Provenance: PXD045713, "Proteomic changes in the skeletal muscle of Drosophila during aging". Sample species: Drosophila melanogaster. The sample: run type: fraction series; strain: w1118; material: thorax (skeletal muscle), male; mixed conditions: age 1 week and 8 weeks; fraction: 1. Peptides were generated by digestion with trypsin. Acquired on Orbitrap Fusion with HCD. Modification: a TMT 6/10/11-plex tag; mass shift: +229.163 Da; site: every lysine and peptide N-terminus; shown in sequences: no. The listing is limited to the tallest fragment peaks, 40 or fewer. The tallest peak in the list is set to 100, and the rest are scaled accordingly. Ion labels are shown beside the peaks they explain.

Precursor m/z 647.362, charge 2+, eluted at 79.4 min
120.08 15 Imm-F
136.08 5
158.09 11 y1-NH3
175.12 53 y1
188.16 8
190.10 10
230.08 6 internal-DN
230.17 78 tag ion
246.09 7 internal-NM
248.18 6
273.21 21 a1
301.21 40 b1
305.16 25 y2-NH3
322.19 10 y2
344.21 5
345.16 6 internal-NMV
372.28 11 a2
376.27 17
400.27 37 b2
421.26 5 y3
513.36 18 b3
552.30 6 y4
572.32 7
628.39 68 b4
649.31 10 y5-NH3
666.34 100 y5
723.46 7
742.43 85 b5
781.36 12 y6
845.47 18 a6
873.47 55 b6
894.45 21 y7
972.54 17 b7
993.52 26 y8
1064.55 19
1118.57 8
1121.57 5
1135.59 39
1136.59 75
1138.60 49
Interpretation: AVIDNMVFR
Confidence: firm, 99%
Mods: only the fixed ones
Explained intensity: 75%
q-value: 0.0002
Protein match: Innexin inx3 (Inx3, Q9VAS7)
Location: 23-31
Organism: Drosophila melanogaster
Precursor neutral mass: 1292.709 Da
Stretches of unproven order: none